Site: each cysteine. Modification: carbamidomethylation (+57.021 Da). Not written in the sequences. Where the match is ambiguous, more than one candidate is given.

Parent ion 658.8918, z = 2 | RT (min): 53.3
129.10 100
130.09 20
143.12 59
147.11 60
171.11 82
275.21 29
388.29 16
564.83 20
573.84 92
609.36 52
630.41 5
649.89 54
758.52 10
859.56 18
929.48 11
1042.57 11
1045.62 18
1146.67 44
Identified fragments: 147.11 y1 +K; 275.21 y2 +K; 388.29 y3 +I; 630.41 y5 +LE; 758.52 y6 +K; 859.56 y7 +T; 1045.62 y9 +DA; 1146.67 y10 +T; 573.84 y10^2; 609.36 y11^2 +A; 171.11 b2 +VA; 929.48 b9; 1042.57 b10 +I; 129.10 y1-H2O; 130.09 y1-NH3; 564.83 y10-H2O^2; 143.12 a2; 649.89 precursor-H2O^2
ID: VATDATKLEIKK
Confidence in the match: 99%
Mods: none | Elemental formula: C58H105N15O19 | Calculated mass: 1315.7711 Da | Mass error: -1.6 ppm | Bonds covered: 9 of 11 | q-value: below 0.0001 | Taxon: Pseudomonas putida | Measured neutral mass: 1315.769 Da | Order not shown by the fragments: D4-A5, L8-E9

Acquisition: The sample under study is from Pseudomonas putida KT2440. Proteins were digested with trypsin. MS instrument: LTQ Orbitrap XL.